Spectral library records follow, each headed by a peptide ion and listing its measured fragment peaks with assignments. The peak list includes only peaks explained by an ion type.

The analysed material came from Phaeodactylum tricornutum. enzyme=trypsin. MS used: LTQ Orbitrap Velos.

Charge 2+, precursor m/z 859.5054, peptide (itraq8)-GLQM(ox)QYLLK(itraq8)
136.0760	32	immonium Y
305.2100	29	whole tag
362.2310	100	b1
447.3190	40	a2
451.3150	80	y1
475.3150	62	b2
564.3990	33	y2
603.3740	72	b3
686.4090	31	b4-64
814.4700	41	b5-64
878.4670	22	b5
977.5300	37	b6-64
1090.6130	33	b7-64
ID confidence: 99%

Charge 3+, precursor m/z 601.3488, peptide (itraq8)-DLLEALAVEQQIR
102.0550	22	immonium E
143.1170	9	internal AV-28
157.1330	9	internal AL-28
171.1130	5	internal AV
175.1190	23	y1
185.1280	7	internal AL
229.1180	4	internal VE
240.0980	5	internal EQ-18
243.1340	6	internal LE
258.1080	4	internal EQ
288.2040	8	y2
305.2090	10	whole tag
416.2600	10	y3
420.2350	27	b1
527.2920	5	y4-17
533.3200	62	b2
544.3200	32	y4
618.4090	6	a3
646.4030	49	b3
656.3420	4	y5-17
673.3620	67	y5
772.4300	74	y6
775.4470	80	b4
818.4960	6	a5
843.4680	89	y7
846.4830	100	b5
956.5520	23	y8
959.5670	15	b6
1027.5900	13	y9
1030.6010	15	b7
1156.6290	6	y10
ID confidence: 99%

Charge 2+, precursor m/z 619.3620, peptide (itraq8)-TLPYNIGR
158.0910	23	y1-17
175.1190	79	y1
232.1410	17	y2
375.1660	78	internal PYN
406.2560	36	b1
519.3410	43	b2
702.3580	24	y6-17
719.3820	100	y6
832.4680	33	y7
ID confidence: 98%

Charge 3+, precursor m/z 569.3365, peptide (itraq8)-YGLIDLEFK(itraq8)
102.0550	15	immonium E
136.0760	18	immonium Y
201.1230	17	internal ID-28
215.1380	7	internal LE-28
229.1180	25	internal ID
243.1340	6	internal LE
299.6960	10	y2^2
305.2090	25	whole tag
451.3150	92	y1
468.2730	20	b1
525.2950	43	b2
598.3840	90	y2
610.3830	16	a3
638.3780	75	b3
709.4140	9	y3-18
727.4260	36	y3
751.4630	17	b4
840.5170	12	y4
866.4890	100	b5
955.5380	13	y5
979.5750	12	b6
1108.6180	14	b7
ID confidence: 99%